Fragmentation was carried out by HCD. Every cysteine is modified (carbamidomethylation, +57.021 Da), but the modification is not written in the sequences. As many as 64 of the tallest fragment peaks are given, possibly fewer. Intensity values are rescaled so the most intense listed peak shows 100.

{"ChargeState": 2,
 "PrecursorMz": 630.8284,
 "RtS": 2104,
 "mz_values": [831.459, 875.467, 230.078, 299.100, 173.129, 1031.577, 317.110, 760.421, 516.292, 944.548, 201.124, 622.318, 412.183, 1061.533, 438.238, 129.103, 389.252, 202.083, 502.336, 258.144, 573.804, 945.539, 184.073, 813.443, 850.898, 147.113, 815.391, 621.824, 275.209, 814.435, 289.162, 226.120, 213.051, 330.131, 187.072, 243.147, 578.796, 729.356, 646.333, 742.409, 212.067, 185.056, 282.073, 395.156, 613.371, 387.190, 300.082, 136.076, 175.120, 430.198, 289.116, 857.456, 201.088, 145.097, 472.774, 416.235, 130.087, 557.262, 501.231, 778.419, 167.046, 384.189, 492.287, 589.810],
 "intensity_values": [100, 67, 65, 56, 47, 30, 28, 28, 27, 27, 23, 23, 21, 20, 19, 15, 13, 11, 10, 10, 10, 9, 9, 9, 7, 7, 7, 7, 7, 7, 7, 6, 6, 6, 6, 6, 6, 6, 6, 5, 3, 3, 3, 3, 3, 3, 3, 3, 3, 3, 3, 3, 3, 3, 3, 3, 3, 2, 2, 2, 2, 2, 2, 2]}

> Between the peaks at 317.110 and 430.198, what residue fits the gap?
The gap comes to 113.088. The residue that fits is leucine or isoleucine (L/I), residue mass 113.084.

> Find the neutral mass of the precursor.
Take the m/z, subtract 1.00728, multiply what remains by 2, and you get 1259.642 Da.

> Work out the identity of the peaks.
129.103 = y1-H2O | 130.087 = y1-NH3 | 147.113 = y1 | 173.129 = int(SI-CO) | 201.088 = int(AE) | 201.124 = int(SI) | 202.083 = a2 | 212.067 = b2-H2O | 213.051 = b2-NH3 | 230.078 = b2 | 243.147 = int(NK) | 275.209 = y2 | 289.116 = a3 | 299.100 = b3-H2O | 300.082 = b3-NH3 | 317.110 = b3 | 330.131 = int(AEE) | 387.190 = int(DSIA) | 389.252 = y3 | 412.183 = b4-H2O | 416.235 = y7++ | 430.198 = b4 | 472.774 = y8++ | 501.231 = b5 | 502.336 = y4 | 516.292 = y9++ | 573.804 = y10++ | 613.371 = y5-H2O | 621.824 = parent-H2O++ | 622.318 = parent-NH3++ | 742.409 = y6-H2O | 760.421 = y6 | 813.443 = y7-H2O | 814.435 = y7-NH3 | 831.459 = y7 | 944.548 = y8 | 1031.577 = y9

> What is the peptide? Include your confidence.
NDSIAEELNKK [99%]

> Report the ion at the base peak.
Assignment for m/z 831.459: y7, i.e. the last 7 residues (AEELNKK), charge 1+.

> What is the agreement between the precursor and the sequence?
The calculated m/z is 630.8251, so the error is +5.2 ppm.

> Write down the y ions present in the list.
y1, y2, y3, y4, y6, y7, y8, y9 and y10.

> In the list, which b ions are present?
b2, b3, b4 and b5.